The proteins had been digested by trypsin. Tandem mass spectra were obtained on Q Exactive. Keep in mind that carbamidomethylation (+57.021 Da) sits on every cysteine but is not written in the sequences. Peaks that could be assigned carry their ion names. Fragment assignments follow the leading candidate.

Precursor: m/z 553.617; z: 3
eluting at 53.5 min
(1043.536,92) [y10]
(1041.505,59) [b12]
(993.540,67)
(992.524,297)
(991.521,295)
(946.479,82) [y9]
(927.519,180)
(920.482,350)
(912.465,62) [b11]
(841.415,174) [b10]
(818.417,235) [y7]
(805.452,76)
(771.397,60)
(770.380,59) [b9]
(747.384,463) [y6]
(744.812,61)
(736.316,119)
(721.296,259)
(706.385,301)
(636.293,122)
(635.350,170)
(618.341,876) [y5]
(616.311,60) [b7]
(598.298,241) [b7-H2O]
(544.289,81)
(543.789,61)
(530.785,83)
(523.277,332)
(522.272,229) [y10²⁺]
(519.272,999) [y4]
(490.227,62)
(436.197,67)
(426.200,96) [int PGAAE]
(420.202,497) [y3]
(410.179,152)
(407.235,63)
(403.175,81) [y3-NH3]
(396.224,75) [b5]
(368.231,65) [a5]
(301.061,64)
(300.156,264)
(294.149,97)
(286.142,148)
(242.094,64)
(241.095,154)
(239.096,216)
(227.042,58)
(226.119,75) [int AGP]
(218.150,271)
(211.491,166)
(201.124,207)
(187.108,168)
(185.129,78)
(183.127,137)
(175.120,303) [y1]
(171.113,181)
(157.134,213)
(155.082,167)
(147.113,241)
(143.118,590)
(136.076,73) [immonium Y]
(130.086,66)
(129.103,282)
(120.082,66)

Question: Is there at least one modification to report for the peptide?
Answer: No.

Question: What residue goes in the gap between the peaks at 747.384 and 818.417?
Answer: The gap equals 71.033 and corresponds to alanine (A), which has a residue mass of 71.037.

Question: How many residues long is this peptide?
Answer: 17 amino acid residues.

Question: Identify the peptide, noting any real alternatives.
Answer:
1. GAGPIGYPGAAEVVNMR	confident, 99%
Probably co-isolated: IADVAFELAR, charge 2, m/z 552.81; its peaks: b2 185.129, b3 300.156, y5 635.350, y6 706.385, y8 920.482, y9 991.521